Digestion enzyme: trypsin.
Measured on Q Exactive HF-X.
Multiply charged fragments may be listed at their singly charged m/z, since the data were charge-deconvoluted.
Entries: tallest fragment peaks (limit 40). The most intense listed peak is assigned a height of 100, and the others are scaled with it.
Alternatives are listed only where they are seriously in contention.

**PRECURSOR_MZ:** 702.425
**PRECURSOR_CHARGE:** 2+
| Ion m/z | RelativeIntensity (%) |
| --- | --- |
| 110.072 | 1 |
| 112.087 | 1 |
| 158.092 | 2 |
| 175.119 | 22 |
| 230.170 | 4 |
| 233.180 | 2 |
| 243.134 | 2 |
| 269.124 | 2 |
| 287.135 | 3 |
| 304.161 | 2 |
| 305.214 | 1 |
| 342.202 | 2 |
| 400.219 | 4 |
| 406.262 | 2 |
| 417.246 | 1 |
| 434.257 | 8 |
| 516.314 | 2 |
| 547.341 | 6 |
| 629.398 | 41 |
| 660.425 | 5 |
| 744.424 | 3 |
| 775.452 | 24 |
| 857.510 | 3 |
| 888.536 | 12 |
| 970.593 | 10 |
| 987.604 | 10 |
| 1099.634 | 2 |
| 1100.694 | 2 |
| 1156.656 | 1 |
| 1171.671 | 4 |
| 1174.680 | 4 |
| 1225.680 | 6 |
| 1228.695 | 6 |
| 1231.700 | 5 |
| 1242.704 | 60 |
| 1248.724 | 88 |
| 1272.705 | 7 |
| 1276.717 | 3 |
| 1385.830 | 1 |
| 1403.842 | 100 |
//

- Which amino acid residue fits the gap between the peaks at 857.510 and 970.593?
  The gap equals 113.083 and corresponds to leucine or isoleucine (L/I), which has a residue mass of 113.084.

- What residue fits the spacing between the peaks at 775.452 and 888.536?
  Delta = 113.084; match: leucine or isoleucine (L/I) (residue mass 113.084).

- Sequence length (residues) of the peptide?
  9 residues long.

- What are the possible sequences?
  (tmtpro)-EIIDLVLER, 99%

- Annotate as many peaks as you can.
  1403.842 is prec, 629.398 is y5, 775.452 is b4, 175.119 is y1, 888.536 is b5, 987.604 is b6, 970.593 is y8, 434.257 is b1, 547.341 is b2, 660.425 is b3, 400.219 is y3-NH3, 857.510 is y7, 287.135 is y2-NH3, 744.424 is y6, 1100.694 is b7, 406.262 is a1, 158.092 is y1-NH3, 342.202 is internal-IID, 304.161 is y2, 516.314 is y4, 112.087 is immonium R-NH3, 417.246 is y3, 305.214 is intact tag